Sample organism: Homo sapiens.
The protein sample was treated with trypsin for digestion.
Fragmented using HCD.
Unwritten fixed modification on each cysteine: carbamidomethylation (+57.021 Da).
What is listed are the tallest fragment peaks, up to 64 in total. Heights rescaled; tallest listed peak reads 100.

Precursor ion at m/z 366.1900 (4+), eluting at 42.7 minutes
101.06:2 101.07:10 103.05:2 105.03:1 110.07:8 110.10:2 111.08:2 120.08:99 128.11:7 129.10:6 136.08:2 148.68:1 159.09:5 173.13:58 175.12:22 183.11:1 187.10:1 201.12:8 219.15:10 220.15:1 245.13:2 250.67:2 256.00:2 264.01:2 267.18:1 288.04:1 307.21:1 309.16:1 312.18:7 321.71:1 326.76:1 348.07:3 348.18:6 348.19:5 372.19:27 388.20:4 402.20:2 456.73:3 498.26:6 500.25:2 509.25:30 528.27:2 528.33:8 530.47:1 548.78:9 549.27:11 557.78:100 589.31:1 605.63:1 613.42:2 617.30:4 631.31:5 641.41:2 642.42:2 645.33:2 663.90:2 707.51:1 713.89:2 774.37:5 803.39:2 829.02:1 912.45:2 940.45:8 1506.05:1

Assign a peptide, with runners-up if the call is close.
TVFPSREFWHR - high

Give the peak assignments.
{"y1": 175.12, "y2": 312.18, "y3": 498.26, "y4": 645.33, "y5": 774.37, "y7^2": 509.25, "y8^2": 557.78, "y8^3": 372.19, "y9^2": 631.31, "b2": 201.12, "b3": 348.19, "y7-18^2": 500.25, "y8-18^2": 548.78, "y8-17^2": 549.27, "b2-18": 183.11, "a2": 173.13, "FP internal": 245.13, "PSREF internal": 617.30, "PSREFW internal": 803.39, "H immonium": 110.07, "F immonium": 120.08, "W immonium": 159.09}